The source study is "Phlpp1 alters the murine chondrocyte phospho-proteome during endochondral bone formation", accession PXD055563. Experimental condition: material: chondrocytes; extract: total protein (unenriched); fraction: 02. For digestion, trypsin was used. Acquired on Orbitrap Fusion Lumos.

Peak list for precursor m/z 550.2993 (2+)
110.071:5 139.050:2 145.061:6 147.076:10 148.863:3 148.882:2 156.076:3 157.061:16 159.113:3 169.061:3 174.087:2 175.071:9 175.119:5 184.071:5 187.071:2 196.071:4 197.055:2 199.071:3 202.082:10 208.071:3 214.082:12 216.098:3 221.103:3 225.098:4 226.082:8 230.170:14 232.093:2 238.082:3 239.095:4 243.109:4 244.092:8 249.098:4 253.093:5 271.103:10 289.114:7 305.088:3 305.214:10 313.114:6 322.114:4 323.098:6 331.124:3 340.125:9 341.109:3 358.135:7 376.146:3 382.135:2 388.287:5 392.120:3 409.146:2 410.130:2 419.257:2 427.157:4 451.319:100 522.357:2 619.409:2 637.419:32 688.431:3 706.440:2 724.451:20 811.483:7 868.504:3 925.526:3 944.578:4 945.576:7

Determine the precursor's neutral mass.
The neutral mass is 1098.584 Da, from (m/z − 1.00728) × 2.

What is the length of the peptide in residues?
9 residues long.

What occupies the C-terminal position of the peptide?
Lysine (K).

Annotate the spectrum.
[(145.06, "int. SG"), (147.08, "a2+"), (157.06, "b2-H2O+"), (175.07, "b2+"), (184.07, "int. SGG-H2O"), (202.08, "int. SGG"), (214.08, "b3-H2O+"), (232.09, "b3+"), (271.10, "b4-H2O+"), (289.11, "b4+"), (305.21, "tag ion"), (358.14, "b5-H2O+"), (376.15, "b5+"), (451.32, "y1+"), (619.41, "y3-H2O+"), (637.42, "y3+"), (706.44, "y4-H2O+"), (724.45, "y4+"), (811.48, "y5+"), (868.50, "y6+"), (925.53, "y7+")]

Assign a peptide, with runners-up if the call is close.
SSGGSSSVK(tmtpro) - 99%